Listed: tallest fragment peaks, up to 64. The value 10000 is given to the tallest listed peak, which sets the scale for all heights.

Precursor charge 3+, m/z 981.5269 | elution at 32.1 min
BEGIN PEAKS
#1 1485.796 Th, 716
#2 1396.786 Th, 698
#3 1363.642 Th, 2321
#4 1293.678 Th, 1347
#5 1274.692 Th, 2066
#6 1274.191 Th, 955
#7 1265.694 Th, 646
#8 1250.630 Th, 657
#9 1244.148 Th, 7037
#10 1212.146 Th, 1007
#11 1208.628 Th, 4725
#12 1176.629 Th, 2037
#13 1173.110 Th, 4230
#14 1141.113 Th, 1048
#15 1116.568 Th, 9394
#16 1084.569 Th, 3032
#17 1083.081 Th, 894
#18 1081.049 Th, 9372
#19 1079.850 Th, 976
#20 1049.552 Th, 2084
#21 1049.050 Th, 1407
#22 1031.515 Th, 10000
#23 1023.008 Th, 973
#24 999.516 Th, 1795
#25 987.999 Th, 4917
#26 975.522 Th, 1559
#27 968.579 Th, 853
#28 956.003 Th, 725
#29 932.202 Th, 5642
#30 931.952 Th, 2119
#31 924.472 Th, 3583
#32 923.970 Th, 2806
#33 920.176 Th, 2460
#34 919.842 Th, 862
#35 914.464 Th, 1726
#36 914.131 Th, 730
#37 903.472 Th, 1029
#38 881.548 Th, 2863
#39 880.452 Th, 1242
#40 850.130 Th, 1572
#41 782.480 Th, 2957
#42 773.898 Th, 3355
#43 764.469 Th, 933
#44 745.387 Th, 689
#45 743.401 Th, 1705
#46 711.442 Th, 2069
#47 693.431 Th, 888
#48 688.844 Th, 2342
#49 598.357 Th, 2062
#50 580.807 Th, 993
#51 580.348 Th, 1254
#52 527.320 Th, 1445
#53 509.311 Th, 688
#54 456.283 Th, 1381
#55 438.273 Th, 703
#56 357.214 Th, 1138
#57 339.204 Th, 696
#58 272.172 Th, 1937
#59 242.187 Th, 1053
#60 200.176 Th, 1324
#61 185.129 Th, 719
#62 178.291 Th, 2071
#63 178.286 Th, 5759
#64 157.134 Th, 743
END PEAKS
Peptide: LATAVAALAVSQSNVGITDRPQLAAM[Oxidation]MAR
Match confidence: 50%
Close rivals: LATAVAALAVSQSNVGITDRPQLAAMM[Oxidation]AR (prob. 45%)
These differ only in where the modification sits.
Organism: Escherichia coli
Observed mass: 2941.559 Da
Matched peaks, taking the likeliest candidate:
ion	m/z
y10^2+	580.807
y12^2+ +TD	688.844
y13^2+ +I	745.387
y14^2+ +G	773.898
y16^2+ +NV	880.452
y17^2+ +S	923.970
y18^2+ +Q	987.999
y19^2+ +S	1031.515
y20^2+ +V	1081.049
y21^2+ +A	1116.568
y22^2+ +L	1173.110
y23^2+ +A	1208.628
y24^2+ +A	1244.148
y25^2+ +V	1293.678
b2 +LA	185.129
b4 +TA	357.214
b5 +V	456.283
b6 +A	527.320
b7 +A	598.357
b8 +L	711.442
b9 +A	782.480
b10 +V	881.548
b11 +S	968.579
b15	1396.786
y18-CH4SO^2+	956.003
y19-CH4SO^2+	999.516
y19-NH3^2+	1023.008
y20-CH4SO^2+	1049.050
y21-CH4SO^2+	1084.569
y22-CH4SO^2+	1141.113
y23-CH4SO^2+	1176.629
y24-CH4SO^2+	1212.146
b4-H2O	339.204
b5-H2O	438.273
b6-H2O	509.311
b7-H2O	580.348
b8-H2O	693.431
b9-H2O	764.469
b26-H2O^2+	1274.692
a2	157.134
precursor-H2O^3+	975.522
y17^2+ iso1	924.472
y20-CH4SO^2+ iso1	1049.552

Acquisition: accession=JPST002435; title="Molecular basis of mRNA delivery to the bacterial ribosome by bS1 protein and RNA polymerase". The biological source of the sample is Escherichia coli. Recorded for this sample: fraction: peptide SEC fraction 6. Digestion protease: trypsin. Setup: Orbitrap Fusion Lumos, HCD.